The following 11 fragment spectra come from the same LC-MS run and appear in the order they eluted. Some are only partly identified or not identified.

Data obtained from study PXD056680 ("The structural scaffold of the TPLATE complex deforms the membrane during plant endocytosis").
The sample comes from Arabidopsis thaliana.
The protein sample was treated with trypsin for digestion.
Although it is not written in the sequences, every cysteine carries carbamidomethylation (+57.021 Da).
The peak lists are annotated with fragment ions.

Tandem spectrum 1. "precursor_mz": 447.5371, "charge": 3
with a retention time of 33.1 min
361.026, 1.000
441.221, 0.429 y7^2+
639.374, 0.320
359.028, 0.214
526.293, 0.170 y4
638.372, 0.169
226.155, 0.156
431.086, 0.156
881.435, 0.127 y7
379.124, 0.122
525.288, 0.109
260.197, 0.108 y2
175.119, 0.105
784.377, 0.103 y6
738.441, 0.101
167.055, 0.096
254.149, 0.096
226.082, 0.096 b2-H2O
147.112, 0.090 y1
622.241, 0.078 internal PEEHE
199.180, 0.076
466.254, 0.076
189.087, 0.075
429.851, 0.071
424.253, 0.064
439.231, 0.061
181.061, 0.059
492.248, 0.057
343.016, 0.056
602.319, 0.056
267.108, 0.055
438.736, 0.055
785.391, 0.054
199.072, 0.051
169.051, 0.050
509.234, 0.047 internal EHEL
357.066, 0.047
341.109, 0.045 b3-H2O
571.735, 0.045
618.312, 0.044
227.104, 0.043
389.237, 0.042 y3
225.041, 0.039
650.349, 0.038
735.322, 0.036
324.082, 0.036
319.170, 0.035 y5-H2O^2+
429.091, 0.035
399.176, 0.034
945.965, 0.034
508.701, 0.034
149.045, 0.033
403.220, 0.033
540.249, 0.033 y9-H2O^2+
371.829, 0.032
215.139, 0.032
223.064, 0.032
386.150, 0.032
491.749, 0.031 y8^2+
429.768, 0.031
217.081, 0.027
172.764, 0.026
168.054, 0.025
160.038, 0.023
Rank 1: ENDTPEEHELK (98%)
Bond coverage: 7 of 10
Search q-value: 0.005
Precursor neutral mass: 1339.589 Da

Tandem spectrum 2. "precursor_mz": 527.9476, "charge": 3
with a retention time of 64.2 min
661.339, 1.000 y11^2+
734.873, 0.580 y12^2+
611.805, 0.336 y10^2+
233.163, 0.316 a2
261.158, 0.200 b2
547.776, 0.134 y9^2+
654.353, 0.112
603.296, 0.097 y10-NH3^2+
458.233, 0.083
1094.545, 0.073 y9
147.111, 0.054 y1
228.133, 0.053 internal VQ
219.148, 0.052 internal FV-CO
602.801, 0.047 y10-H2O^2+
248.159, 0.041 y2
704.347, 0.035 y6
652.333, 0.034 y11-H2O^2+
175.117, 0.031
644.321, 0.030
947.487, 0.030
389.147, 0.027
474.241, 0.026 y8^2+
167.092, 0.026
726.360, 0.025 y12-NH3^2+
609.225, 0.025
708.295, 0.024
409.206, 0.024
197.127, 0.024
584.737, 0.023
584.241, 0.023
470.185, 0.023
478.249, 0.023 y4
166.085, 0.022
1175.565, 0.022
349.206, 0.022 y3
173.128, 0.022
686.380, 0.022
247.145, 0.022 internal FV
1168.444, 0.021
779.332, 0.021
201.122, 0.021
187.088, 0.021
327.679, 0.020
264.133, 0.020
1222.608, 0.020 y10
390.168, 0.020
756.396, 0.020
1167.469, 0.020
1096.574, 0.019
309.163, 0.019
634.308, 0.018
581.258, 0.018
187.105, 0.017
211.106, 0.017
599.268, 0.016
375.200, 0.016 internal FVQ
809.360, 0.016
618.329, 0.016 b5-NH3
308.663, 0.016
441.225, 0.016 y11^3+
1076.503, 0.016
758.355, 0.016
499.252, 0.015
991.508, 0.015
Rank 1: IFVQFSRPEETTK (99%)
Bond coverage: 10 of 12
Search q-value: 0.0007
Precursor neutral mass: 1580.821 Da

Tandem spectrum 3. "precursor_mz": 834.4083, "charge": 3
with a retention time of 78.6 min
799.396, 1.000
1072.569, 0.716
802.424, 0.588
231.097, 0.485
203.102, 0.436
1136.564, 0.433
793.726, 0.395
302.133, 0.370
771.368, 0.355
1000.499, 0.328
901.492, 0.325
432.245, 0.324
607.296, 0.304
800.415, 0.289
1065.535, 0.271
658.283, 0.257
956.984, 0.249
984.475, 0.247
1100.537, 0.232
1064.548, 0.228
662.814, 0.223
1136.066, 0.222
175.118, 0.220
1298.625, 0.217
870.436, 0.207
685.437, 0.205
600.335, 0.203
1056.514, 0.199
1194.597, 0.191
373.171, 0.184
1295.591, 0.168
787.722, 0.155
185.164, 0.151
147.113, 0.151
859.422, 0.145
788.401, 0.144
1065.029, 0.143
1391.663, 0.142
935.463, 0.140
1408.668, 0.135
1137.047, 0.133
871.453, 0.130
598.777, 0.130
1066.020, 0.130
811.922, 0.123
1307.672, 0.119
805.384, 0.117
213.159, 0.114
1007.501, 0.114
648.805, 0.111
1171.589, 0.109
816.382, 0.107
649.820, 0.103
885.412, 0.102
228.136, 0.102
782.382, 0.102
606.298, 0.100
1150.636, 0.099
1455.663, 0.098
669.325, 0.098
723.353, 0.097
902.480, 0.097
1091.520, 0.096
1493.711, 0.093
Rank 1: no peptide assigned
Precursor neutral mass: 2500.203 Da

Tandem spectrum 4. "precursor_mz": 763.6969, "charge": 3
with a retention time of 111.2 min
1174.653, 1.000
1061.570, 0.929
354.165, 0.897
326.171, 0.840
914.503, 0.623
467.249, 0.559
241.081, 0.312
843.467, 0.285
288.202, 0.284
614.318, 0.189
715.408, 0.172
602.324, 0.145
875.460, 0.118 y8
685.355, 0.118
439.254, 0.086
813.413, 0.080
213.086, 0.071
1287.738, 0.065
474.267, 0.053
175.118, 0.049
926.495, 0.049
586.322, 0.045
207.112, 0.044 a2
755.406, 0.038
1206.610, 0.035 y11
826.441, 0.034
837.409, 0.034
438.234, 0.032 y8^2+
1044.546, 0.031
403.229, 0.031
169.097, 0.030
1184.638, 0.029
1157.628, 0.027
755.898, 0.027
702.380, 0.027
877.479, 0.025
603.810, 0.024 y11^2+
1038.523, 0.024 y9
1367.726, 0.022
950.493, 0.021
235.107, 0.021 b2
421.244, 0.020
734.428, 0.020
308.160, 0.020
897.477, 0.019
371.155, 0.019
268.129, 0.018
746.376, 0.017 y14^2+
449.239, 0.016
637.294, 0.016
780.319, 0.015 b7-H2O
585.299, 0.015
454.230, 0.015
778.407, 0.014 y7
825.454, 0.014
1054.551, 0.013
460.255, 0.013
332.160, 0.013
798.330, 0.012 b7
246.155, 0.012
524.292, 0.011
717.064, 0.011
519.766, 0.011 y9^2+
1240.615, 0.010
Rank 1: SFFDDSVPSTPAYPGNLFAEK (90%)
Bond coverage: 6 of 20
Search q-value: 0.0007
Precursor neutral mass: 2288.069 Da

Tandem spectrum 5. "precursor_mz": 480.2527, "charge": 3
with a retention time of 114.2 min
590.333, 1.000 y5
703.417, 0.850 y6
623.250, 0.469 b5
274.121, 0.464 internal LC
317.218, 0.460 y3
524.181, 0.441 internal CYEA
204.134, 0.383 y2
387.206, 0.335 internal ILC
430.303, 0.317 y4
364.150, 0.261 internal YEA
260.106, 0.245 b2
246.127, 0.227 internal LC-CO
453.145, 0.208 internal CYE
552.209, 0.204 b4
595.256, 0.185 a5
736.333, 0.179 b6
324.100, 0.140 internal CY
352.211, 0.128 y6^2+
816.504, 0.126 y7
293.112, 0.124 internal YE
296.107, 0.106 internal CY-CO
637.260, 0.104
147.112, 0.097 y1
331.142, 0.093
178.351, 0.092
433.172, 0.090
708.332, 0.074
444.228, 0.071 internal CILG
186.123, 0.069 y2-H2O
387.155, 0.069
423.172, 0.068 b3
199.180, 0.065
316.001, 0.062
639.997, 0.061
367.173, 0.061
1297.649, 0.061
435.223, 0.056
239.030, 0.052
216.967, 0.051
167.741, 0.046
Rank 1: VCYEAILCILGK (99%)
Bond coverage: 10 of 11
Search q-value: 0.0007
Precursor neutral mass: 1437.736 Da

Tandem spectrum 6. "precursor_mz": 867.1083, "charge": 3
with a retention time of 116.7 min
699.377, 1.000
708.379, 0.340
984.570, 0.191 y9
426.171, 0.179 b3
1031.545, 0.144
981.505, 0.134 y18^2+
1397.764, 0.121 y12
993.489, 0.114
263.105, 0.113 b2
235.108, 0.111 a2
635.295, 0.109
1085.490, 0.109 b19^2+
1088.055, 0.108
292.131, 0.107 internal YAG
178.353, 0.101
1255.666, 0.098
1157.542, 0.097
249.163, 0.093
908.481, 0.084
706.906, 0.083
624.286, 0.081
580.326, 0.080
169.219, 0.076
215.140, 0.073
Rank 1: DFYIVGESYAGHYIPQLSEAIVK (90%)
Bond coverage: 6 of 22
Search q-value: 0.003
Precursor neutral mass: 2598.303 Da

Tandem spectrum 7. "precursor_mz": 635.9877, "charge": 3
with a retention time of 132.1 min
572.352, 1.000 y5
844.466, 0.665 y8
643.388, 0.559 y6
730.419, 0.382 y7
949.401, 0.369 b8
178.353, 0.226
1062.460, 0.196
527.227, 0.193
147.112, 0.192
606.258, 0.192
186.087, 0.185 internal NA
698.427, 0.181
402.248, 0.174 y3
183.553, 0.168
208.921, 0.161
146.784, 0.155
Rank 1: SDDWFLNALNSAGLLNR (90%)
Bond coverage: 6 of 16
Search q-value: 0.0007
Precursor neutral mass: 1904.941 Da

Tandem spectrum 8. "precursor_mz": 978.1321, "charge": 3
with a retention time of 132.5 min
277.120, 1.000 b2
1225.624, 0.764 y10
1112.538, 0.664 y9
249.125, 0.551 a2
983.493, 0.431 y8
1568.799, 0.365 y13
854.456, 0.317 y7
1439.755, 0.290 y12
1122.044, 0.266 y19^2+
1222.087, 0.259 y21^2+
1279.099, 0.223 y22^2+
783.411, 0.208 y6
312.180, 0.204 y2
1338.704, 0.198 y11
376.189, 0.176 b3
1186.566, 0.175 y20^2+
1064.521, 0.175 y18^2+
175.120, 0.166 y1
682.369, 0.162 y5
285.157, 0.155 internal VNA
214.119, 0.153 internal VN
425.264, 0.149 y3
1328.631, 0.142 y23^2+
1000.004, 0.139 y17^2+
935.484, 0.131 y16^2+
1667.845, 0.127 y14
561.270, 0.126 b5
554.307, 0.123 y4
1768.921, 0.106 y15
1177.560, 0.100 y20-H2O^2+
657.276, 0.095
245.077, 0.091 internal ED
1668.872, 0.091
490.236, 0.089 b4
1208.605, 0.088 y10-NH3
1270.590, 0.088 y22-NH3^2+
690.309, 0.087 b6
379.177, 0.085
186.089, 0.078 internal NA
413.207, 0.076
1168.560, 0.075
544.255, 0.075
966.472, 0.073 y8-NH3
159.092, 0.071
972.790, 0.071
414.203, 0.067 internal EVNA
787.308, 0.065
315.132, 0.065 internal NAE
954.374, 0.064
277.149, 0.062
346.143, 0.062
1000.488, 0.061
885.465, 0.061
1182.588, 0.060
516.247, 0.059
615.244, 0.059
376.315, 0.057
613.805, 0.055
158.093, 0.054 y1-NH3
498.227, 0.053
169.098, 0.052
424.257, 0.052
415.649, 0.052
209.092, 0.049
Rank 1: FEVNAEDEETTVETILEEATQEIHR (99%)
Bond coverage: 23 of 24
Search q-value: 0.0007
Precursor neutral mass: 2931.374 Da

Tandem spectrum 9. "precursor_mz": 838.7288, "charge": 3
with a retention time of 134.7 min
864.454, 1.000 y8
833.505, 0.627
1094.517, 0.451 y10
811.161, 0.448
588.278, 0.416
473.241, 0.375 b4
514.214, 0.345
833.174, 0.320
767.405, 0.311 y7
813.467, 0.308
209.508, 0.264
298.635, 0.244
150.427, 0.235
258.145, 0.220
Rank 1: IDPFDLLAGEDFSDDPSSASLFR (60%)
Precursor neutral mass: 2513.165 Da

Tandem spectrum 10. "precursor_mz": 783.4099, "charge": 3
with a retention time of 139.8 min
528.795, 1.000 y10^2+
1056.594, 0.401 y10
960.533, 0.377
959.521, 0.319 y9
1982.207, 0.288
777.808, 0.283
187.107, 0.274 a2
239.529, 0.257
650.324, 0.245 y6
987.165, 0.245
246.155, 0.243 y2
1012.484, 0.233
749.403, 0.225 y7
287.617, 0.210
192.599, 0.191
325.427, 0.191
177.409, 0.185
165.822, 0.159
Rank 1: DVDSVLQTLSSFPPIVFAGEAR (60%)
Precursor neutral mass: 2347.208 Da

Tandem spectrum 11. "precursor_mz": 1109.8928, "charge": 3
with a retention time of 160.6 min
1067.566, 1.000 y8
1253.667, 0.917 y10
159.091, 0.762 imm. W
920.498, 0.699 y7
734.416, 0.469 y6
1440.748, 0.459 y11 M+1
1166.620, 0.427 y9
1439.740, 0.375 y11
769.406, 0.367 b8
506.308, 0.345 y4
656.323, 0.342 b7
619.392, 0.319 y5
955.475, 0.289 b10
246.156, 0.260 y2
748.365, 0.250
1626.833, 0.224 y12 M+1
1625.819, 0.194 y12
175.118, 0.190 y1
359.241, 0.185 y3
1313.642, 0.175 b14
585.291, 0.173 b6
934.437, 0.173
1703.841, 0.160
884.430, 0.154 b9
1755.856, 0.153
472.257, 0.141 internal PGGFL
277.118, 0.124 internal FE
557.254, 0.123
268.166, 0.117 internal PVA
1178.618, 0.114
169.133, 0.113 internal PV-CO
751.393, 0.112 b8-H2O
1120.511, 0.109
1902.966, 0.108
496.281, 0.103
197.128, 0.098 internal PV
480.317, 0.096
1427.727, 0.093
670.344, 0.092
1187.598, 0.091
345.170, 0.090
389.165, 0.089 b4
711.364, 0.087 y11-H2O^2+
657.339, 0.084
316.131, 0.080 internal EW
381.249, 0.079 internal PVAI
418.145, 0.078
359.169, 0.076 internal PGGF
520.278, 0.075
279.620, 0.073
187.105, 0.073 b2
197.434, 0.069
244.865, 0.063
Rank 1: VSSDPVAIDAPGGFLFEWWSVFWDIFIAR (99%)
Bond coverage: 20 of 28
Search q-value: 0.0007
Precursor neutral mass: 3326.657 Da